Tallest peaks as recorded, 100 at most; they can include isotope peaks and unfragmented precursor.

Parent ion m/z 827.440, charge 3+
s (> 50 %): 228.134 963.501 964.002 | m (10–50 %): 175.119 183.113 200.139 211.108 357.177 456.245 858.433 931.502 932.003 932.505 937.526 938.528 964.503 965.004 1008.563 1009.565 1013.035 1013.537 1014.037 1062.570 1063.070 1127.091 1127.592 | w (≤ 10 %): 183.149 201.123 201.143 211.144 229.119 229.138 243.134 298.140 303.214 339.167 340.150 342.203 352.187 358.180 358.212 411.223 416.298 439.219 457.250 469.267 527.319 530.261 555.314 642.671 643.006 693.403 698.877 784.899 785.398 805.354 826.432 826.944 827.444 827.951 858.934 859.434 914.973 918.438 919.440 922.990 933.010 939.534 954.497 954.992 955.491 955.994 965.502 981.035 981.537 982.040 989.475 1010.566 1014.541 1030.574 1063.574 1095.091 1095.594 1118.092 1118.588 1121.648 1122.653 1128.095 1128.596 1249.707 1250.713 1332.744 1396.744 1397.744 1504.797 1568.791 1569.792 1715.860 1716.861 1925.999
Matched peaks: 175.12 y1, 183.15 int PL-28, 200.14 a2, 201.12 int EV-28, 201.14 a2 13C, 211.11 b2-17, 211.14 int PL, 228.13 b2, 229.12 int EV, 229.14 b2 13C, 243.13 int LE, 303.21 y2, 339.17 b3-18, 340.15 b3-17, 342.20 int LEV, 357.18 b3, 358.18 b3 13C, 358.21 int PLF, 416.30 y3, 439.22 b4-17, 456.25 b4, 457.25 b4 13C, 469.27 y7(2+), 527.32 a5, 530.26 int PLFGD, 555.31 b5, 693.40 y5, 698.88 y11(2+), 784.90 y13(2+), 785.40 y13(2+) 13C, 826.43 y14-64(2+), 827.44 prec(3+), 858.43 y14(2+), 858.93 y14(2+) 13C, 859.43 y14(2+) 13C2, 914.97 y15(2+), 931.50 y16-64(2+), 932.00 y16-64(2+) 13C, 932.51 y16-64(2+) 13C2, 933.01 y16-64(2+) 13C3, 937.53 y7, 938.53 y7 13C, 939.53 y7 13C2, 954.50 y16-18(2+), 954.99 y16-17(2+), 955.49 y16-17(2+) 13C, 955.99 y16-17(2+) 13C2, 963.50 y16(2+), 964.00 y16(2+) 13C, 964.50 y16(2+) 13C2, 965.00 y16(2+) 13C3, 981.04 y17-64(2+), 981.54 y17-64(2+) 13C, 982.04 y17-64(2+) 13C2, 1008.56 y8, 1009.57 y8 13C, 1010.57 y8 13C2, 1013.04 y17(2+), 1013.54 y17(2+) 13C, 1014.04 y17(2+) 13C2, 1014.54 y17(2+) 13C3, 1030.57 y18-64(2+), 1062.57 y18(2+), 1063.07 y18(2+) 13C, 1063.57 y18(2+) 13C2, 1095.09 y19-64(2+), 1095.59 y19-64(2+) 13C, 1118.09 y19-18(2+), 1118.59 y19-17(2+), 1121.65 y9, 1122.65 y9 13C, 1127.09 y19(2+), 1127.59 y19(2+) 13C, 1128.10 y19(2+) 13C2, 1128.60 y19(2+) 13C3, 1249.71 y10, 1250.71 y10 13C, 1332.74 y11-64, 1396.74 y11, 1397.74 y11 13C, 1504.80 y13-64, 1568.79 y13, 1569.79 y13 13C, 1715.86 y14, 1716.86 y14 13C, 1926.00 y16
Likeliest peptide: NLEVVPLFGDM[Oxidation]QIAPFNYIKR (0.99)
Modifications: oxidation on M11
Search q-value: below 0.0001
Observed mass: 2479.298 Da
Residues the ladder does not order: N1-L2, G9-D10, P15-F16, N17-Y18

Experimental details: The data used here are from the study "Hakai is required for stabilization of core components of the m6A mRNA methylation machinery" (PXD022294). Organism of origin: Drosophila melanogaster. Sample details: strain: S2R+; material: cells; genotype: control knockdown (lacZ dsRNA). Enzymatic digestion was performed using trypsin. Instrument: Q Exactive Plus, HCD.